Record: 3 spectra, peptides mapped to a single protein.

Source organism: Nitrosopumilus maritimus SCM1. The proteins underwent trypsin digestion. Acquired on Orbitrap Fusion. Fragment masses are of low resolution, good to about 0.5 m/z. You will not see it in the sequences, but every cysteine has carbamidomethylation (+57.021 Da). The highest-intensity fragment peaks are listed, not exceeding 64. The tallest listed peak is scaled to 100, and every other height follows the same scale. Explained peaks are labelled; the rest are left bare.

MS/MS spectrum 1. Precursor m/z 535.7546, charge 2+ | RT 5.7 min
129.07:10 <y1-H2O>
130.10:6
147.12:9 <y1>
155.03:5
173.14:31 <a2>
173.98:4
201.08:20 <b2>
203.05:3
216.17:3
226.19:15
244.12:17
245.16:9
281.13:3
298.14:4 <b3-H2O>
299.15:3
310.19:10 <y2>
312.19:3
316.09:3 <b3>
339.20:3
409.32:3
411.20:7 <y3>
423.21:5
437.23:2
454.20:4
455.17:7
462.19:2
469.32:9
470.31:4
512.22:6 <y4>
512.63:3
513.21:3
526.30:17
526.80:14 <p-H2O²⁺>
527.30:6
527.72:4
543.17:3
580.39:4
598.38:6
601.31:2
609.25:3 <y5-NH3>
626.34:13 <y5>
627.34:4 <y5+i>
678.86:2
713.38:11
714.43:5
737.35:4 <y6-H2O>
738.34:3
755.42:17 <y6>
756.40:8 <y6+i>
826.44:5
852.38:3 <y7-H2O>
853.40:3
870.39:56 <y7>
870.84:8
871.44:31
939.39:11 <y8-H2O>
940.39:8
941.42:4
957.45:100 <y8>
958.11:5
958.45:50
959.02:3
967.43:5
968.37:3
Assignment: LSDENTTYK (99%)

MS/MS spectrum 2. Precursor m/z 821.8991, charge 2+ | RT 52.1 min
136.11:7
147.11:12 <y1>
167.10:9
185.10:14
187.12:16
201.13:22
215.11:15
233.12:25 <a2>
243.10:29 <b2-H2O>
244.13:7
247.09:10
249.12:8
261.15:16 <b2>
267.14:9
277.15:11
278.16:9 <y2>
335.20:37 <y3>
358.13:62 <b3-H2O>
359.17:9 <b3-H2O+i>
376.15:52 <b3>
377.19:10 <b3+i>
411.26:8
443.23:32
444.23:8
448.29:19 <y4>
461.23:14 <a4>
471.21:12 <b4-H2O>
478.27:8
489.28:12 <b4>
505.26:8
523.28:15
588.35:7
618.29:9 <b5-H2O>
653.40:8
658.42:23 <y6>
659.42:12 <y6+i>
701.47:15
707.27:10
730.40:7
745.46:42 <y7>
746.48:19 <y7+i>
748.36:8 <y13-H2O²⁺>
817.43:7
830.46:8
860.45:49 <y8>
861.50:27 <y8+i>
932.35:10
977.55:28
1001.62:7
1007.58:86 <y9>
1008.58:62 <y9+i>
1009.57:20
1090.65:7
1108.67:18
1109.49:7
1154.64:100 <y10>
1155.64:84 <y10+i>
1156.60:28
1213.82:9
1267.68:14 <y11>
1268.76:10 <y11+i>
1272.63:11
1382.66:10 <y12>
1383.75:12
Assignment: EMDIFFDSPLIGMK (99%)

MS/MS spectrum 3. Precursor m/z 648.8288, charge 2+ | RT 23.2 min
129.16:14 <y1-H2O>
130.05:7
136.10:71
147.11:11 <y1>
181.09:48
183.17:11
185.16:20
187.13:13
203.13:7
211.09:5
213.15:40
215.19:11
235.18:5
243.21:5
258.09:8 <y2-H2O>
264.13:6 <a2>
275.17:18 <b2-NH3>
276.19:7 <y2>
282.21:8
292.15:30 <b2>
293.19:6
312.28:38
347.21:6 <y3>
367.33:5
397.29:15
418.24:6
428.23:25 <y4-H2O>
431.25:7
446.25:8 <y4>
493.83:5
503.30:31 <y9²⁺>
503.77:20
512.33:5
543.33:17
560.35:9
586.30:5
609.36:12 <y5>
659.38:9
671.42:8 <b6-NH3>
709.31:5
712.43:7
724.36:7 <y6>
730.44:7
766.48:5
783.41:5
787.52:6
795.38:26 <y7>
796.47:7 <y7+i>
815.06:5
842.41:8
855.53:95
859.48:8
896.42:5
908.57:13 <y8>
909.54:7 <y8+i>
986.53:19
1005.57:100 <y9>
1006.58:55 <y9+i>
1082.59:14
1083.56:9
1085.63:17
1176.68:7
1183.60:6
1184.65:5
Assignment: YQPLADYVAEK (99%)

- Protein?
  ABC-type phosphate/phosphonate transport system periplasmic component-like protein (Nmar_0250, A9A318).

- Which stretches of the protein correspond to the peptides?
  YQPLADYVAEK (69-79), LSDENTTYK (80-88), EMDIFFDSPLIGMK (108-121).

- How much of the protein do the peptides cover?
  34 out of 309 residues (11%).